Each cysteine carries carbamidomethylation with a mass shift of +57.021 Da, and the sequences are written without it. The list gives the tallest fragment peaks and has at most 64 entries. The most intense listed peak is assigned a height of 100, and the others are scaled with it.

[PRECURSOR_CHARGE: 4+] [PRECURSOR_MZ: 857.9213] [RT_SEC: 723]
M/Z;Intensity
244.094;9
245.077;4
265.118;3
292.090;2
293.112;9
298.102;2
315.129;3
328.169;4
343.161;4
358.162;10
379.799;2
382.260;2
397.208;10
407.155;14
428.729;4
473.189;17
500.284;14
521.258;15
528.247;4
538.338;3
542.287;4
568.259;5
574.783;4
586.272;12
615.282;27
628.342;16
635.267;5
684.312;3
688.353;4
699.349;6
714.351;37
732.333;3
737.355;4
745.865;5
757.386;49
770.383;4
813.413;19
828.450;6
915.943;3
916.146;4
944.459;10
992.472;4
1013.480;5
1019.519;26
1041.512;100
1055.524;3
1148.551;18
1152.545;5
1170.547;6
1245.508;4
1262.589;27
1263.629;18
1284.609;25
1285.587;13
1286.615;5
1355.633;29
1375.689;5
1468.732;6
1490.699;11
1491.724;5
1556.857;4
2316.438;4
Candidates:
1. RTEIQEVYENIDIEDLIANEPMVVSMSYK (confidence 0.99)
Modified residues: none
Calculated mass: 3427.6527 Da
Error: +1.0 ppm
Matched intensity: 81%
Backbone bonds with an ion: 20 of 28
Residues whose order the peaks leave open: R1-I4, I13-L16, S27-K29
Ions assigned: y3+ at 397.21, y4+ at 528.25, y5+ at 615.28, y6+ at 714.35, y7+ at 813.41, y8+ at 944.46, y9+ at 1041.51, y9++ at 521.26, y10+ at 1170.55, y11+ at 1284.61, y12+ at 1355.63, y13+ at 1468.73, b4+ at 500.28, b5+ at 628.34, b6+ at 757.39, b7++ at 428.73, b8+ at 1019.52, b9+ at 1148.55, b9++ at 574.78, b10+ at 1262.59, b11+ at 1375.69, b11++ at 688.35, b12+ at 1490.70, b12++ at 745.87, y10-H2O+ at 1152.55, b12-NH3++ at 737.36, EN internal at 244.09, ED internal at 245.08, YE-CO internal at 265.12, YE internal at 293.11, ANE internal at 315.13, PMV internal at 328.17, NID internal at 343.16, DIE internal at 358.16, YEN internal at 407.16, DIED internal at 473.19

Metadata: The sample: organism: Helicobacter pylori. Digestion was done with trypsin.